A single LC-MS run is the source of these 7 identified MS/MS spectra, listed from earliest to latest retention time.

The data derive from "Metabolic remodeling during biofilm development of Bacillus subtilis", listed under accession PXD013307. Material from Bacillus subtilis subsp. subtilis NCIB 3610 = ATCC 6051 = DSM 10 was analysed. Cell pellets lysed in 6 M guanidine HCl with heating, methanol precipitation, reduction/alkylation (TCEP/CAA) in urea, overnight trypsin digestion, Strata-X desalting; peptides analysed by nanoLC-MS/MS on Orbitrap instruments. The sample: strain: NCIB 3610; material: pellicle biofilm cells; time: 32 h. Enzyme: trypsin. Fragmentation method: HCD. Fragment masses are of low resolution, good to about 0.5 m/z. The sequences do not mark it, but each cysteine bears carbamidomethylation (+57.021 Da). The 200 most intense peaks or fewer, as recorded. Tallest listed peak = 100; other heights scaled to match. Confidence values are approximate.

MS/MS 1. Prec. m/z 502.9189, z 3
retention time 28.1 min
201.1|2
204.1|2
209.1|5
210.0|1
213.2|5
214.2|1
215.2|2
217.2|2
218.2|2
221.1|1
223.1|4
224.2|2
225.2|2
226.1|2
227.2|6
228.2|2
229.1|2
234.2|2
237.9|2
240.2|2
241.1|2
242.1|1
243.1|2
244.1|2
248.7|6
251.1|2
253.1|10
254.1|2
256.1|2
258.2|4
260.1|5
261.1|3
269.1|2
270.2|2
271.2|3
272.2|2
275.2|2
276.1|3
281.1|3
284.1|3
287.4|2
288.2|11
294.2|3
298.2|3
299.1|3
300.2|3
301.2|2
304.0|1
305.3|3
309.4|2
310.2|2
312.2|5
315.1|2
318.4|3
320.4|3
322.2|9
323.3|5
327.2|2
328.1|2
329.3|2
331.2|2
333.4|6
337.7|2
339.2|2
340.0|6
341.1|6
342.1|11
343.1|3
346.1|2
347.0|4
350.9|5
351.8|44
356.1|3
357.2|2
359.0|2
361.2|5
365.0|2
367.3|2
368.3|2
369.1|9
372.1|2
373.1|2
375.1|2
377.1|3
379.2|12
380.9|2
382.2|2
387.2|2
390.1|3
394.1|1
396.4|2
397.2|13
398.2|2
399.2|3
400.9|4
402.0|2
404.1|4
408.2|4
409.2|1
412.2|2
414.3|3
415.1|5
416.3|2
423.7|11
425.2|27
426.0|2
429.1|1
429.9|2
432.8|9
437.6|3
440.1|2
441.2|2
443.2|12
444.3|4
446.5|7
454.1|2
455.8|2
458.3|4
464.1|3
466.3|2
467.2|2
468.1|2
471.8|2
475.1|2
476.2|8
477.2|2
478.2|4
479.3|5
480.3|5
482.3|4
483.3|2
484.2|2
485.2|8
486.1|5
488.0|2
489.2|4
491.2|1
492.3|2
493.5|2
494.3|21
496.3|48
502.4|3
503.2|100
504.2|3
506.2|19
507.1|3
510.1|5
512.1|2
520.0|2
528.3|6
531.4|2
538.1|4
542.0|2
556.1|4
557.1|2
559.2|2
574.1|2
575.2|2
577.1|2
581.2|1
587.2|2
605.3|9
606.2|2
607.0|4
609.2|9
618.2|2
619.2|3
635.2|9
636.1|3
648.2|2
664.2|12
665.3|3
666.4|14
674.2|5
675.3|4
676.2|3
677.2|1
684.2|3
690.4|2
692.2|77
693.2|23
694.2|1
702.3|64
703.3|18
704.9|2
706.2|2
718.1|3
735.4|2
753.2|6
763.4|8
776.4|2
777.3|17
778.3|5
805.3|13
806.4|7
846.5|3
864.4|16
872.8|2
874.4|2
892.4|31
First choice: RYGEEGLPEDTIK (prob. 0.99)
Elemental formula: C65H103N17O24
Precursor mass error: -0.9 ppm
Bonds covered: 8 of 12
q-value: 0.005
From protein: Glutamate synthase [NADPH] large chain (gltA, P39812)
Identified fragments: 260.1 [y2], 351.8 [y6²⁺], 361.2 [y3], 476.2 [y4], 477.2 [y4+i], 506.2 [b4], 507.1 [b4+i], 605.3 [y5], 606.2 [y5+i], 635.2 [b5], 636.1 [b5+i], 692.2 [b6], 693.2 [b6+i], 702.3 [y6], 703.3 [y6+i], 805.3 [b7], 806.4 [b7+i]

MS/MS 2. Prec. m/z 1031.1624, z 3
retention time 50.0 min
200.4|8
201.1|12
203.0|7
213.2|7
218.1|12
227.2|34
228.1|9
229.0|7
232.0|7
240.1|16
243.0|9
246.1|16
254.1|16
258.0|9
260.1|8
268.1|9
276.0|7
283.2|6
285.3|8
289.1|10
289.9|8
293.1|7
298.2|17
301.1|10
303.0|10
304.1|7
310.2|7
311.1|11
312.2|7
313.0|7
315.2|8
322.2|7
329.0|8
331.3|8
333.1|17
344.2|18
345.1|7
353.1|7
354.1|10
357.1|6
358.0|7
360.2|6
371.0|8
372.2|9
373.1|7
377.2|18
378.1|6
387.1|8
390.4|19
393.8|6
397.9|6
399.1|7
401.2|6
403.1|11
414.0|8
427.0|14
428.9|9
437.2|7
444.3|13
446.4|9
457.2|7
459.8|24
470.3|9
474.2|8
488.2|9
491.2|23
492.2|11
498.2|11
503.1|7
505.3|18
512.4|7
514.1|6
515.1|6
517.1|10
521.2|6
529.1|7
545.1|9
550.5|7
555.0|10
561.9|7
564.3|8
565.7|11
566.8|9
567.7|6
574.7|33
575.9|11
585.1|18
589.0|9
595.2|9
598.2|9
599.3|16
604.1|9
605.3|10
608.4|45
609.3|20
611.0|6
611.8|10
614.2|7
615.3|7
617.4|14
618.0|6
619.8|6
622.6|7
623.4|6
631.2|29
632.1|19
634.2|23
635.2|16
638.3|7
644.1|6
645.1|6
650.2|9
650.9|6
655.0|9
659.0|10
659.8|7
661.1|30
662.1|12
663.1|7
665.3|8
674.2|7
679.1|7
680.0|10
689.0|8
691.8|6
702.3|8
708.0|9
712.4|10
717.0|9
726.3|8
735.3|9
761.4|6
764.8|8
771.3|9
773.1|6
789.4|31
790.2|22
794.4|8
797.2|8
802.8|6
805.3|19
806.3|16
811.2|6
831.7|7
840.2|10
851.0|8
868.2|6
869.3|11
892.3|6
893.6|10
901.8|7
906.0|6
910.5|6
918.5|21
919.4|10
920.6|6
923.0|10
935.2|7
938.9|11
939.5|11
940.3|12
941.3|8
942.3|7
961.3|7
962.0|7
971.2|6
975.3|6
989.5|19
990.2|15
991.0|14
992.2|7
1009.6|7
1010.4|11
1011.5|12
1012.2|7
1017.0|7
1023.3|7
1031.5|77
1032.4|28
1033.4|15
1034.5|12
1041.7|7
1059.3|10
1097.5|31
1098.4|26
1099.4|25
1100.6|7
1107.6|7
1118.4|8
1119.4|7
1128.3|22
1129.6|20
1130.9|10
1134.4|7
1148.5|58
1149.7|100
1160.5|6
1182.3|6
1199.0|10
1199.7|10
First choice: RAGGYEGNIDDLIIGCATPEAEQGLNMAR (prob. 0.99)
Elemental formula: C128H207N39O46S2
Precursor mass error: +5.0 ppm
Bonds covered: 13 of 28
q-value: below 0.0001
From protein: 3-ketoacyl-CoA thiolase (fadA, O32177)
Identified fragments: 246.1 [y2], 285.3 [b3], 377.2 [y3], 378.1 [y3+i], 459.8 [b9²⁺ or y8²⁺], 491.2 [y4], 505.3 [b5], 574.7 [b11²⁺], 608.4 [y11²⁺], 634.2 [b6], 661.1 [y6], 662.1 [y6+i], 789.4 [y7], 805.3 [b8], 918.5 [y8 or b9], 938.9 [b18²⁺], 989.5 [y9], 1118.4 [y10], 1119.4 [y10+i], 1148.5 [b11]

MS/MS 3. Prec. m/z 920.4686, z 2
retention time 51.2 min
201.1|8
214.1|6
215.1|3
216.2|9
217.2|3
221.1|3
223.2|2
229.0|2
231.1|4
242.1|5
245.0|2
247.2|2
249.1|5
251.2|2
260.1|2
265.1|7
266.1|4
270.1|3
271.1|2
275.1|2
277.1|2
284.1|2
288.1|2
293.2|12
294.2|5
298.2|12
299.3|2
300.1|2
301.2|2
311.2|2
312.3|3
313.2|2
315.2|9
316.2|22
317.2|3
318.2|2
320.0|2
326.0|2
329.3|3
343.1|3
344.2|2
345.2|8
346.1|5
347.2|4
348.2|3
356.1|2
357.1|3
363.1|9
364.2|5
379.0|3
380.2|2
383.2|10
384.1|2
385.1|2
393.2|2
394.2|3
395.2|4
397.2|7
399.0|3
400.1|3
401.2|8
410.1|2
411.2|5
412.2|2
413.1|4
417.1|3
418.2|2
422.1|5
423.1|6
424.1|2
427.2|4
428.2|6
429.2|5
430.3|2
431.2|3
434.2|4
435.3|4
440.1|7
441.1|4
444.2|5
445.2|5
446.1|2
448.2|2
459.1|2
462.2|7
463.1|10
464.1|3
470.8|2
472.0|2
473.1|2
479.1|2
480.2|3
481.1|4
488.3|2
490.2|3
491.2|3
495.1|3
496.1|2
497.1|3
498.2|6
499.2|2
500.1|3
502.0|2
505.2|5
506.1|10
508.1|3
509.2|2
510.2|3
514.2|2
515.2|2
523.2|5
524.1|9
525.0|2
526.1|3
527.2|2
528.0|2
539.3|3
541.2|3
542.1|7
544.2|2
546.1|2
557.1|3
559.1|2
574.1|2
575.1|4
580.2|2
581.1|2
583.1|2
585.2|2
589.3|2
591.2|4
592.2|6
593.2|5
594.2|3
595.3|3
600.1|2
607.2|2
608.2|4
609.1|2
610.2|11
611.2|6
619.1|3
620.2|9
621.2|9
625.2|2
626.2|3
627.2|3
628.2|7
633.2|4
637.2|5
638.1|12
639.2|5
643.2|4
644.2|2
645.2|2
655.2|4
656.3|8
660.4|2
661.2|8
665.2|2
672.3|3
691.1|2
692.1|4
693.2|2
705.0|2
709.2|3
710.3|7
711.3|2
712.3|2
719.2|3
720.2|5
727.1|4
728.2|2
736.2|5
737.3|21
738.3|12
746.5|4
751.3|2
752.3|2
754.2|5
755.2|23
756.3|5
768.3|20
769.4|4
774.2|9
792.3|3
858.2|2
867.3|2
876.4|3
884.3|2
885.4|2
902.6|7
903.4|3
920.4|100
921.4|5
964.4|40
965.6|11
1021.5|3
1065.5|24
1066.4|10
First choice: EADIQAFTPVPYYGIR (prob. 0.99)
Elemental formula: C86H126N20O25
Precursor mass error: +1.3 ppm
Bonds covered: 8 of 15
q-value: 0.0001
From protein: DNA topoisomerase 3 (topB, P96583)
Identified fragments: 201.1 [b2], 298.2 [b3-H2O], 316.2 [b3], 345.2 [y3], 401.2 [a4], 411.2 [b4-H2O], 539.3 [b5-H2O], 557.1 [b5], 610.2 [b6-H2O], 628.2 [b6], 768.3 [y6], 769.4 [y6+i], 876.4 [b8], 964.4 [y8], 965.6 [y8+i], 1065.5 [y9], 1066.4 [y9+i]

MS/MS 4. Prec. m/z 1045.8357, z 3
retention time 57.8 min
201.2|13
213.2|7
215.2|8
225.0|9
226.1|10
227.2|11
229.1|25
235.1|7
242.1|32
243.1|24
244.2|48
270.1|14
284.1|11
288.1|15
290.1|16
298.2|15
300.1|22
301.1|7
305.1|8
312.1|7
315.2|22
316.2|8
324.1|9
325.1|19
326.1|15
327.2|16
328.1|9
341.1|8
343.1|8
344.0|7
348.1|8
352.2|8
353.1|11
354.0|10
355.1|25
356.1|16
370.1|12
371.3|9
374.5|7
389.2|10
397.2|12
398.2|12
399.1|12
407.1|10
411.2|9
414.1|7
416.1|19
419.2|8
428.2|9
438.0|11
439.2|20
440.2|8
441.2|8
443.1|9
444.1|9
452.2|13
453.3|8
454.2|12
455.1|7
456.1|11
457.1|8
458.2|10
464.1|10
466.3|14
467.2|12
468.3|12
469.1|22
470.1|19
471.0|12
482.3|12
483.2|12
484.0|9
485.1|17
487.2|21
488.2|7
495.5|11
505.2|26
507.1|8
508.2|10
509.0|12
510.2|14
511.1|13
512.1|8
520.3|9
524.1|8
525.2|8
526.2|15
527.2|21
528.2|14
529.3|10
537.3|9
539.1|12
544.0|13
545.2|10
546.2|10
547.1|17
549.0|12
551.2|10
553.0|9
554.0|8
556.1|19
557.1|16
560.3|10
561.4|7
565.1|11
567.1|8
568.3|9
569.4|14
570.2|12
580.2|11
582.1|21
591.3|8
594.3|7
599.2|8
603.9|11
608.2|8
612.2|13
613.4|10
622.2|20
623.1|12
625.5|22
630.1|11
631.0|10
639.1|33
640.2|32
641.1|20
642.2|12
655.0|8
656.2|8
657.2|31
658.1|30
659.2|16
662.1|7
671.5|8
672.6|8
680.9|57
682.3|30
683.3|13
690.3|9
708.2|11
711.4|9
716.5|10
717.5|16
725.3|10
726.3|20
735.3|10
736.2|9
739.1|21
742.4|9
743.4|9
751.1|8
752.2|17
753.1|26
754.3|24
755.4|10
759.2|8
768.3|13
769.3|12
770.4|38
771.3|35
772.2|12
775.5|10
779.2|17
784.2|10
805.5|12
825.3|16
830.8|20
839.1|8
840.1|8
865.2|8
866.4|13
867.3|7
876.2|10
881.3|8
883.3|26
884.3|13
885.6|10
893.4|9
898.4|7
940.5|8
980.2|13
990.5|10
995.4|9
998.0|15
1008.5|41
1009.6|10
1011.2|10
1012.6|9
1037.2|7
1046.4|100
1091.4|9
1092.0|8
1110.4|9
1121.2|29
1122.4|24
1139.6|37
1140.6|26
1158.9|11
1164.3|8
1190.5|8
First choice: LQWHDVNDIQNLPMAPGDGHILDFMMK (prob. 0.90)
Elemental formula: C139H211N37O40S3
Precursor mass error: +2.4 ppm
Bonds covered: 10 of 26
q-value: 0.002
From protein: Uncharacterized Nudix hydrolase YvcI (yvcI, O06972)
Identified fragments: 242.1 [b2], 428.2 [b3], 556.1 [y4], 625.5 [b10²⁺], 682.3 [b11²⁺], 716.5 [y13²⁺], 739.1 [b12²⁺], 784.2 [y6], 830.8 [y15²⁺], 893.4 [b7], 1091.4 [y9], 1122.4 [y20²⁺]

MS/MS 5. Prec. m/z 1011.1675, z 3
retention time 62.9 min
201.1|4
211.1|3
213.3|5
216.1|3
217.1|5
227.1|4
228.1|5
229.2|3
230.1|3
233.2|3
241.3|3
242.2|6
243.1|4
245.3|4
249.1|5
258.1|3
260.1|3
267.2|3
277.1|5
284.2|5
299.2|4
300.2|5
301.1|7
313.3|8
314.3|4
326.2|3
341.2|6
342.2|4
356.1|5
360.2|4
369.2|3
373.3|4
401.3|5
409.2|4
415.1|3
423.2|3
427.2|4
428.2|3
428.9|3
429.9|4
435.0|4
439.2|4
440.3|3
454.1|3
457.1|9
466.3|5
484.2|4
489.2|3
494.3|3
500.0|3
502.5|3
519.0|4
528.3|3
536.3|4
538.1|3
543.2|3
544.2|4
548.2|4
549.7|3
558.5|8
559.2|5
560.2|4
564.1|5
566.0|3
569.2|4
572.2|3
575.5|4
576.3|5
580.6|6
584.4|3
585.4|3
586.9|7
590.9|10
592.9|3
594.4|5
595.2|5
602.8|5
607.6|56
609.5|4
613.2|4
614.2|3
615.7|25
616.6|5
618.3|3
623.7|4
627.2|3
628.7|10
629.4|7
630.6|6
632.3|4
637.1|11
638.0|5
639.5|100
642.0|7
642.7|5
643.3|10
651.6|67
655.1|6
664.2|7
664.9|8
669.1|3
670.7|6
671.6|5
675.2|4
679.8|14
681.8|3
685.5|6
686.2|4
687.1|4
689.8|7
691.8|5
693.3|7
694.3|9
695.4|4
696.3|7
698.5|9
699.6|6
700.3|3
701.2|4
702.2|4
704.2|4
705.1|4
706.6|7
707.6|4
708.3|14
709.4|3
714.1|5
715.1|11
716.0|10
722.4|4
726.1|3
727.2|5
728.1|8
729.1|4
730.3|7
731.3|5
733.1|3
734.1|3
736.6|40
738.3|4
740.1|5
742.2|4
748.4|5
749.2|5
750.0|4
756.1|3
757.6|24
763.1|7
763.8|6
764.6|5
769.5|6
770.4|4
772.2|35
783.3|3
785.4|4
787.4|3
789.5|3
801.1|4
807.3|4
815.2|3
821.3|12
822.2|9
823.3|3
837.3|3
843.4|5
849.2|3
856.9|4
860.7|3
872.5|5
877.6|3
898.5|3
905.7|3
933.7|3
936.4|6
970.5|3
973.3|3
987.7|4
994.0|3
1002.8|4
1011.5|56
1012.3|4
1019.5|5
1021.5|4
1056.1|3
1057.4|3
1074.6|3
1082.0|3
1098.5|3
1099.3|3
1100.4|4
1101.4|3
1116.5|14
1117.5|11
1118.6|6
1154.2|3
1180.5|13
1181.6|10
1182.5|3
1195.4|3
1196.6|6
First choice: LGEEM[+15.9949]FQHQNAIGAVLPPFDSWLLM[+15.9949]R (prob. 0.99)
Elemental formula: C137H207N35O39S2
Precursor mass error: +2.5 ppm
Bonds covered: 11 of 25
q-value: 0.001
From protein: Cystathionine gamma-synthase/O-acetylhomoserine (thiol)-lyase (metI, O31631)
Identified fragments: 300.2 [b3], 576.3 [b5], 590.9 [y9²⁺], 615.7 [b10²⁺], 639.5 [y10²⁺], 651.6 [b11²⁺], 708.3 [b12²⁺], 736.6 [b13²⁺], 772.2 [b14²⁺], 821.3 [y6 or b15²⁺], 936.4 [y7], 1116.5 [b9], 1117.5 [b9+i], 1180.5 [y9], 1181.6 [y9+i]

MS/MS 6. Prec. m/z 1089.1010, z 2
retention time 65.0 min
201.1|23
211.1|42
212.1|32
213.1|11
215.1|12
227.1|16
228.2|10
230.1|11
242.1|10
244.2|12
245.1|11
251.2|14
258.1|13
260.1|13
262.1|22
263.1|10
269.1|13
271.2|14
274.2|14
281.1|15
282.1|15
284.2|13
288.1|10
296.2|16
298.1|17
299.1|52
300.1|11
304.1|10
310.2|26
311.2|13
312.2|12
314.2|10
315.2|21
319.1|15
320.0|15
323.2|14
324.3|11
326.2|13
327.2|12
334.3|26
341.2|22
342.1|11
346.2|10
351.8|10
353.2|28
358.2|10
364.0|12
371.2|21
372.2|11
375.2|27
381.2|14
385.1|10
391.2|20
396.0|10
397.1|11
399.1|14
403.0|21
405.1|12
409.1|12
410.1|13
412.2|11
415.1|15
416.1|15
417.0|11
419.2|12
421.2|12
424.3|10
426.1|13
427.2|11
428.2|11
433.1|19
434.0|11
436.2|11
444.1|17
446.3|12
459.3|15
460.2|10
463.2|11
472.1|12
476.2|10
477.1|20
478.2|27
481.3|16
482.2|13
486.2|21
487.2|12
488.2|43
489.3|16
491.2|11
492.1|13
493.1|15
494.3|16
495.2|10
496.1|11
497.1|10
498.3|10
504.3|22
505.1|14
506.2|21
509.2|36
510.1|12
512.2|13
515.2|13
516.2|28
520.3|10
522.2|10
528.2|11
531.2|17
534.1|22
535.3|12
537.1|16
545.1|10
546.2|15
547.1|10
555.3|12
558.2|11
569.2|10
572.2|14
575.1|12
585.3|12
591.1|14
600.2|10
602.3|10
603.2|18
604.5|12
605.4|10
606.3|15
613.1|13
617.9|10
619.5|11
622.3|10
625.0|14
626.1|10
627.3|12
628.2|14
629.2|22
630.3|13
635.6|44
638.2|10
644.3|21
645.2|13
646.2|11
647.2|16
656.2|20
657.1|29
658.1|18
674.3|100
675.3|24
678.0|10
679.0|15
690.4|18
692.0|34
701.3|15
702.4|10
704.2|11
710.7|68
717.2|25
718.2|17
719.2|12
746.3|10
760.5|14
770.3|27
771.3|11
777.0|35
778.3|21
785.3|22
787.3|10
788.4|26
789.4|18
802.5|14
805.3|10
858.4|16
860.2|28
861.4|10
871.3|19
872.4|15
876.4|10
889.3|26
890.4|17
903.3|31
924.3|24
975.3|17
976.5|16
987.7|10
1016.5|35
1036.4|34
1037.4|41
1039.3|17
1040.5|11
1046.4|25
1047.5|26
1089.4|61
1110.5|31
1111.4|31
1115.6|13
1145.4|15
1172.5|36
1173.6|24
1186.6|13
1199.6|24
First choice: SLIGYLEQTGVLTQPVSMLK (prob. 0.99)
Elemental formula: C98H165N23O30S
Precursor mass error: +2.8 ppm
Bonds covered: 12 of 19
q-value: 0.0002
From protein: Uncharacterized HTH-type transcriptional regulator YcnC (ycnC, P94423)
Identified fragments: 201.1 [b2], 242.1 [y2-H2O], 260.1 [y2], 314.2 [b3], 353.2 [b4-H2O], 371.2 [b4], 391.2 [y3], 478.2 [y4], 506.2 [a5], 516.2 [b5-H2O], 647.2 [b6], 674.3 [y6], 675.3 [y6+i], 802.5 [y7], 876.4 [a8], 1016.5 [y9], 1115.6 [y10], 1172.5 [y11], 1173.6 [y11+i]

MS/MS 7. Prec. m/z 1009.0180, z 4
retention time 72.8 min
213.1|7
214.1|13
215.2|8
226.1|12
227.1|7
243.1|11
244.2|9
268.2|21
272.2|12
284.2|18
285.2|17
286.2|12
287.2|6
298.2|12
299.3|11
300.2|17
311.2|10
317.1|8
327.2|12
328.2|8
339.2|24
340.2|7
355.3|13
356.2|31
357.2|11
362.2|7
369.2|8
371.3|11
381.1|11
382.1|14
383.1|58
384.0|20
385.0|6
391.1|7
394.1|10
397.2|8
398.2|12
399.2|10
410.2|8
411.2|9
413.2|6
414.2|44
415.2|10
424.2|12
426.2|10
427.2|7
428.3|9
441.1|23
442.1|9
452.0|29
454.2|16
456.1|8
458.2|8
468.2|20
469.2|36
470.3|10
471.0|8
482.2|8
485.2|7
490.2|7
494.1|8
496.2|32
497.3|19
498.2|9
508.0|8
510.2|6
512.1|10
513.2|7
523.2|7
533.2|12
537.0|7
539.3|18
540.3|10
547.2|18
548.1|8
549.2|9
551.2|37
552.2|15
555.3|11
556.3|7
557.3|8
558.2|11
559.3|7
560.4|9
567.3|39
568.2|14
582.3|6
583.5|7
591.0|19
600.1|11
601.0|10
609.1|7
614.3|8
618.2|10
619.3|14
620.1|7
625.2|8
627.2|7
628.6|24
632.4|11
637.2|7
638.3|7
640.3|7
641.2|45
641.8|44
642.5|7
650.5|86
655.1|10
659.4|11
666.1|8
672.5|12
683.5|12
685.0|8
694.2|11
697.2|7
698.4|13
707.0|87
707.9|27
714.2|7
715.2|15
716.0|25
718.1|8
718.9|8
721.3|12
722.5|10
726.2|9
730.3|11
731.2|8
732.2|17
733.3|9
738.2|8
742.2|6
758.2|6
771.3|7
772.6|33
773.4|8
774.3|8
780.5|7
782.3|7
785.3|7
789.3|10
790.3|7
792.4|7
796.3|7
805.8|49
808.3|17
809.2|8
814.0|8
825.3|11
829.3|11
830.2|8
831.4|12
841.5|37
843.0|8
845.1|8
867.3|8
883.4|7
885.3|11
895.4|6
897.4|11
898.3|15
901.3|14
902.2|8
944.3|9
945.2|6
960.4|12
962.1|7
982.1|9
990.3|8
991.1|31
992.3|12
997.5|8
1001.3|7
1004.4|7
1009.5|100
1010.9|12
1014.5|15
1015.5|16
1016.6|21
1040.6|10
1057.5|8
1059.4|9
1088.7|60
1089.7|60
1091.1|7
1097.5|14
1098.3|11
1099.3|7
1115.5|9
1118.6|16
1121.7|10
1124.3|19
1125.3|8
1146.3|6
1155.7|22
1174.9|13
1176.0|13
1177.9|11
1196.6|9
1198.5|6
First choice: LANGIADDMLTTTLLAATAPVWIAPAMNVHMYDHPAVK (prob. 0.90)
Elemental formula: C181H286N46O52S3
Precursor mass error: +2.9 ppm
Bonds covered: 12 of 37
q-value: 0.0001
From protein: Coenzyme A biosynthesis bifunctional protein CoaBC (coaBC, O35033)
Identified fragments: 317.1 [y3], 356.2 [b4], 357.2 [b4+i], 414.2 [y4], 415.2 [y4+i], 469.2 [b5], 470.3 [b5+i], 551.2 [y5], 552.2 [y5+i], 829.3 [y7], 901.3 [b9], 902.2 [b9+i], 960.4 [y8], 1014.5 [b10], 1088.7 [y19²⁺ or y30³⁺], 1097.5 [y9], 1098.3 [y9+i], 1115.5 [b11], 1196.6 [y10], 1198.5 [b12-H2O]